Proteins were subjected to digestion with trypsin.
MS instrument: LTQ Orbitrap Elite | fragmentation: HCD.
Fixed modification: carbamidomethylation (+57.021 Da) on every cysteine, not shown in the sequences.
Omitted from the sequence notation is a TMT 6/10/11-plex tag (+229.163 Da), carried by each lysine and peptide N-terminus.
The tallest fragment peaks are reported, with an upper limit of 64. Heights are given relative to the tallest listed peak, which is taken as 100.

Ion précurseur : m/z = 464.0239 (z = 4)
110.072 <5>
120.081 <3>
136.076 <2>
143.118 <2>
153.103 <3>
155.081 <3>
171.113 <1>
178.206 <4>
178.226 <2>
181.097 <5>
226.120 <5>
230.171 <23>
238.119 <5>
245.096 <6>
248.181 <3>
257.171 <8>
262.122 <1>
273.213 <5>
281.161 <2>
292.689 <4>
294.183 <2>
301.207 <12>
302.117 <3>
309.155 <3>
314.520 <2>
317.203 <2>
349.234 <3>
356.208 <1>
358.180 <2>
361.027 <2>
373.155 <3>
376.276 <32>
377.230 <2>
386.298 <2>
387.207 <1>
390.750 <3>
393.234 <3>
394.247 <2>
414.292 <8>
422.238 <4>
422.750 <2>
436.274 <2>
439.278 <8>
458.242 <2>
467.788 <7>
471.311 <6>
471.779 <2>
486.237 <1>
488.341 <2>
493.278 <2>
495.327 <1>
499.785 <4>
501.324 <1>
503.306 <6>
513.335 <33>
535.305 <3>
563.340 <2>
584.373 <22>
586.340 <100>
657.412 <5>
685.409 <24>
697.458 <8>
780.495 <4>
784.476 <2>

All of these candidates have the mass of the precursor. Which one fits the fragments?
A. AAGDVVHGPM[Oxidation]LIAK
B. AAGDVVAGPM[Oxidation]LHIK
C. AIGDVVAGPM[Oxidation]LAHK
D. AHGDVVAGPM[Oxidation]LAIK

Answer: C

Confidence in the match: high
Marked peaks: y1 +K (376.28), y2 +H (513.34), y2++ (257.17), y3 +A (584.37), y3++ (292.69), y4 +L (697.46), y4++ (349.23), y5++ +M[Oxidation] (422.75), y6+++ +P (314.52), y7++ +G (499.79), y8++ +A (535.31), b1 +A (301.21), b2 +I (414.29), b3 +G (471.31), b4 +D (586.34), b5 +V (685.41), b6 +V (784.48), y2-H2O (495.33), y5-CH4SO (780.50), y5-CH4SO++ (390.75), y7-CH4SO++ (467.79), y8-CH4SO++ (503.31), a1 (273.21), a2 (386.30), a5 (657.41), int IG-CO (143.12), int GP (155.08), int IG (171.11), int AGP (226.12), int PM[Oxidation] (245.10), int GPM[Oxidation] (302.12), int PM[Oxidation]L (358.18), int AGPM[Oxidation] (373.16), imm(H) (110.07), cleaved tag (230.17)